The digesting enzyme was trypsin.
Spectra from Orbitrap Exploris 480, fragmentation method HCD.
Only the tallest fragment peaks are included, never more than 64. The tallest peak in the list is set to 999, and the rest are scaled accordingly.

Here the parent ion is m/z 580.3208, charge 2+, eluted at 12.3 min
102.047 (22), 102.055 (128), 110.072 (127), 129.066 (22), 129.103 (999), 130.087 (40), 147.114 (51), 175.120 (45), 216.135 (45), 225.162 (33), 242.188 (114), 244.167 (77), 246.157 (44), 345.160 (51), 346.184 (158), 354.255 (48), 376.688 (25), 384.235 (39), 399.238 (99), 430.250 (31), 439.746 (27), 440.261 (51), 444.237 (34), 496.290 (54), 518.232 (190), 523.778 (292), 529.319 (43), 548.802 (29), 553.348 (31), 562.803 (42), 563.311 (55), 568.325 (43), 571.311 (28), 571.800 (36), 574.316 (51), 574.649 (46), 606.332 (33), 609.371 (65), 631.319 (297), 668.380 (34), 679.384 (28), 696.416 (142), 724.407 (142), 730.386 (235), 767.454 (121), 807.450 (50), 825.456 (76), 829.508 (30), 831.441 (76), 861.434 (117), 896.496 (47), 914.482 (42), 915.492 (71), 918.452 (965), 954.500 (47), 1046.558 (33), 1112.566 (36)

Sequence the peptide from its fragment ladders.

The precursor m/z of 580.3208 at charge 2+ translates to a neutral mass of 1158.627 Da.

y series read C-terminus first; origin at water plus a proton (19.018):
y1 175.120: +156.102 = R
y3 346.184: +171.064 = a mass that would fit G + N
y5 518.232: +172.048 = a mass that would fit D + G
y6 631.319: +113.087 = L/I
y7 730.386: +99.067 = V
y8 861.434: +131.048 = M
y9 918.452: +57.018 = G
y10 1046.558: +128.106 = K
From the last y ion to the intact peptide (MH+): 113.08 = L/I

b ladder, read from the N-terminal end, beginning with a proton (1.007):
b2 242.188: +241.181 = a mass that would fit K + L/I
b4 430.250: +188.062 = a mass that would fit G + M, or S + T
b5 529.319: +99.069 = V

So far the sequence reads LKGMVL<gap 172.048><gap 171.064>R, with masses in place of the unread parts. Leu and Ile weigh the same, so both are written L.

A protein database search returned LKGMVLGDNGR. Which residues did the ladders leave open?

GD accounts for the 172.048 gap (calc. 172.048).
NG accounts for the 171.064 gap (calc. 171.064).
Whole peptide: calculated 1158.618 Da, measured 1158.627.

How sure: near certain
Annotation:
ion	m/z
y1	175.120
y3	346.184
y5	518.232
y6	631.319
y7	730.386
y8	861.434
y9	918.452
y10	1046.558
y10++	523.778
b2	242.188
b4	430.250
b5	529.319
b2-NH3	225.162
precursor-H2O++	571.311
precursor-NH3++	571.800